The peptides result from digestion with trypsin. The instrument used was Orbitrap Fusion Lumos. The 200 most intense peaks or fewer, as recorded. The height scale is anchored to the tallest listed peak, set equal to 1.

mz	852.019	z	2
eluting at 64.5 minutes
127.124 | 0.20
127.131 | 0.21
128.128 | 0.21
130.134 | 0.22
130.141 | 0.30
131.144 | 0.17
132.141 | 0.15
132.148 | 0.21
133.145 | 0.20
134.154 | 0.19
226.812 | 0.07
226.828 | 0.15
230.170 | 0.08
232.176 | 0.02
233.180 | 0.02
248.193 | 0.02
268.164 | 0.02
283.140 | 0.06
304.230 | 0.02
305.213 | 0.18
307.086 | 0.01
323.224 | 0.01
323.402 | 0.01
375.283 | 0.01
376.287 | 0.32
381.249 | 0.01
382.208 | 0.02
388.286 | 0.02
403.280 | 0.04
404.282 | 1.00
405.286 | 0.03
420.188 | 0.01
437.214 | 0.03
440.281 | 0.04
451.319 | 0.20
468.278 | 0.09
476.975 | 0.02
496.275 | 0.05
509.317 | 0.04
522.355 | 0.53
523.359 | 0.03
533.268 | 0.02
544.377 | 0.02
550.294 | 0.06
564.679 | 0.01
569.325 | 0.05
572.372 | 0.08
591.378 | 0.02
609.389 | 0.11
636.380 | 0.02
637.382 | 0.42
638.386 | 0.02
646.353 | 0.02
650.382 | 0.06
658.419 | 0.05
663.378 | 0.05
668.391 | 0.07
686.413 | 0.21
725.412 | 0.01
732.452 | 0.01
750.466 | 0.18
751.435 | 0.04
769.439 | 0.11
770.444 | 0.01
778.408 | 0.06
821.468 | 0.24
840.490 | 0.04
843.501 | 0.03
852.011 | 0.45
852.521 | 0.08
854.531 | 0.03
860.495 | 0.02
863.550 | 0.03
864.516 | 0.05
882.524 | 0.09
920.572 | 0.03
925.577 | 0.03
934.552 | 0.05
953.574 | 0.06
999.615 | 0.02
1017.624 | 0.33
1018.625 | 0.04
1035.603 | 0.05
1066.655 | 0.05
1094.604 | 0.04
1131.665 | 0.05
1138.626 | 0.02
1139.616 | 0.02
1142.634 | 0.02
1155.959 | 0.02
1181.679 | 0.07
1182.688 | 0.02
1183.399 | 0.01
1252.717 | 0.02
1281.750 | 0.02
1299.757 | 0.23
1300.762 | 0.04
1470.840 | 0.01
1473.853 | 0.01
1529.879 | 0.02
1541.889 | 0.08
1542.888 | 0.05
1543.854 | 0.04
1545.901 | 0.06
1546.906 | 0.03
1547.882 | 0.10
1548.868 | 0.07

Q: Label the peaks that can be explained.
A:
tag reporter 127.124
tag reporter 127.131
tag reporter 128.128
tag reporter 130.134
tag reporter 130.141
tag reporter 131.144
tag reporter 132.141
tag reporter 132.148
tag reporter 133.145
tag reporter 134.154
PGI internal 268.164
PAN internal 283.140
intact tag 305.213
a1 376.287
PGIL internal 381.249
NPGI internal 382.208
b1 404.282
b1 13C 405.286
PANPG internal 437.214
y1 451.319
PGILN[Deamidated] internal 496.275
y7^2 509.317
y2 522.355
y2 13C 523.359
a3 544.377
PANPGI internal 550.294
b3 572.372
y3 637.382
y3 13C 638.386
y10^2 650.382
a4 658.419
b4 686.413
y4-H2O 732.452
y4 750.466
b6 840.490
p-NH3^2 843.501
y5 863.550
y6 920.572
a7 925.577
b7 953.574
y7 1017.624
y7 13C 1018.625
b8 1066.655
y8 1131.665
b9 1181.679
b9 13C 1182.688
b10 1252.717
y10 1299.757
y10 13C 1300.762

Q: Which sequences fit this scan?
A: [TMTpro]-VPANPGILN[Deamidated]AK[TMTpro] (very high)

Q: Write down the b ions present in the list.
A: b1, b3, b4, b6, b7, b8, b9 and b10.

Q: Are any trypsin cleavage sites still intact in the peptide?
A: None.